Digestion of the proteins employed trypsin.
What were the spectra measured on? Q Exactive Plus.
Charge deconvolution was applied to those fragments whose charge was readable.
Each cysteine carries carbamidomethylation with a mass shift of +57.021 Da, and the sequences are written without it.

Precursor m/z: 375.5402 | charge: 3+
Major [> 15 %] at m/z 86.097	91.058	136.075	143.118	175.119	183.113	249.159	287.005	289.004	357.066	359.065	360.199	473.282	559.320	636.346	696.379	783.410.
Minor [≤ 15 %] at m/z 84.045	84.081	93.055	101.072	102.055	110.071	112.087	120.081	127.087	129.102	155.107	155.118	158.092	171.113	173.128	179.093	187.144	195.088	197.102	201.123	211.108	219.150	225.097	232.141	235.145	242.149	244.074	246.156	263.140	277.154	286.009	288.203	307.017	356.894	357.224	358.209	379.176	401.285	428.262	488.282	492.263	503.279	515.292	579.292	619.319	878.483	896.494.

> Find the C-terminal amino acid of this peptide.
R, that is, arginine.

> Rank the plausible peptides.
EVLSHAELAR
Posterior probability: 0.99

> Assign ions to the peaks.
84.045 -> imm(E-H2O), 86.097 -> imm(L/I), 102.055 -> a1, 110.071 -> imm(H), 112.087 -> imm(R-NH3), 158.092 -> y1-NH3, 175.119 -> y1, 201.123 -> a2, 211.108 -> b2-H2O, 246.156 -> y2, 488.282 -> y4, 559.320 -> y5, 619.319 -> b6-H2O, 696.379 -> y6, 783.410 -> y7, 878.483 -> y8-H2O, 896.494 -> y8

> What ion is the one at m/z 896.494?
m/z 896.494 = y8; the last 8 residues (LSHAELAR), charge 1+.

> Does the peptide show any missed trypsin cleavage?
Zero.

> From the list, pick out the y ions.
y1, y2, y4, y5, y6, y7 and y8.

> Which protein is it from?
Acetyl-coenzyme A synthetase (acsA_1, A0A5E5QTY2), residues 113 to 122; it is shared, with other genes numbering 9.